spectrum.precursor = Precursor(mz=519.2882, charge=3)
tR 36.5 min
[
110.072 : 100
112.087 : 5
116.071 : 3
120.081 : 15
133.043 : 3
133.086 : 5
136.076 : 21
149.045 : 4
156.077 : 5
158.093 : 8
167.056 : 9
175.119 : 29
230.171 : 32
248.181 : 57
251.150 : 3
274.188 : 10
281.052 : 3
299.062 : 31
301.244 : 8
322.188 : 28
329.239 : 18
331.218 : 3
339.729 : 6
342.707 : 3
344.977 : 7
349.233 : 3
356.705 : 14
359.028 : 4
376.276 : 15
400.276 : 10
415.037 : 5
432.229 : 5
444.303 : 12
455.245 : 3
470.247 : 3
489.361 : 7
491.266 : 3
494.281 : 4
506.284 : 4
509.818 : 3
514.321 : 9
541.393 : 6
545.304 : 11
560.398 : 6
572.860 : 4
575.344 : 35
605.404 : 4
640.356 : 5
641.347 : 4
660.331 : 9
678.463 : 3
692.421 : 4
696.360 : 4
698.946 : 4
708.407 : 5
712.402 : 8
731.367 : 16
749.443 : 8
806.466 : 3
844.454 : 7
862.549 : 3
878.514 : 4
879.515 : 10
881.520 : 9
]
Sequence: [TMT6plex]-TLMHLADAAEVR - confident
Mods: a TMT 6/10/11-plex tag on the N-terminus | Formula: C64[13C]4H115N18[15N]O20S | Precursor error: +2.4 ppm | Species: Rattus norvegicus | Precursor neutral mass: 1554.843 Da
Assignments:
175.119 → y1
274.188 → y2
545.304 → y5
660.331 → y6
731.367 → y7
844.454 → y8
331.218 → b1
444.303 → b2
575.344 → b3
712.402 → b4
356.705 → b4^2
506.284 → b7^2
158.093 → y1-17
878.514 → b6-18
322.188 → internal-HLA
110.072 → imm H
112.087 → imm R-17
230.171 → whole tag

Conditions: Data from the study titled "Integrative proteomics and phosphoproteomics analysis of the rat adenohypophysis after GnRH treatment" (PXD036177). The sample analysed here came from Rattus norvegicus. Sample conditions: material: adenohypophysis; multiplexed conditions: negative control and GnRH (gonadorelin) treated. The proteins underwent trypsin digestion. The peptide ions were fragmented by HCD; the mass spectrometer was Q Exactive HF.